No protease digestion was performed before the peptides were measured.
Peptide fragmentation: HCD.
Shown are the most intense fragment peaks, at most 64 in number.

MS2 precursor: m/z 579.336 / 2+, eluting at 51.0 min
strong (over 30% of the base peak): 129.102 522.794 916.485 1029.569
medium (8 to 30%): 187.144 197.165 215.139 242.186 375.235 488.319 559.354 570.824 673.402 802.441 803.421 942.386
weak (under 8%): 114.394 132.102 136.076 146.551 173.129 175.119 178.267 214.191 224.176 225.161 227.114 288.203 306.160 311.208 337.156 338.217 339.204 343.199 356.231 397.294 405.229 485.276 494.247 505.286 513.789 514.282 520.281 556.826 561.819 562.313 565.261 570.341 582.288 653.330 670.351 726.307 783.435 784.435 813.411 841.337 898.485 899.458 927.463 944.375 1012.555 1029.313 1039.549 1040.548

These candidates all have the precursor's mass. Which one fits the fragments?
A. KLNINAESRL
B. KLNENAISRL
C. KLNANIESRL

Option B: KLNENAISRL. For the b and y ions, the match counts are 10 for A, 15 for B and 10 for C.

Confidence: 99%
Peak annotations: {"y1": 132.102, "a2": 214.191, "b2-H2O": 224.176, "b2-NH3": 225.161, "b2": 242.186, "y2": 288.203, "b3-H2O": 338.217, "b3-NH3": 339.204, "b3": 356.231, "y3": 375.235, "b4": 485.276, "y4": 488.319, "b9++": 513.789, "y5": 559.354, "p-NH3++": 570.824, "b5-NH3": 582.288, "b6-NH3": 653.330, "b6": 670.351, "y6": 673.402, "b7": 783.435, "y7-H2O": 784.435, "y7": 802.441, "y8-NH3": 899.458, "y8": 916.485, "y9": 1029.569}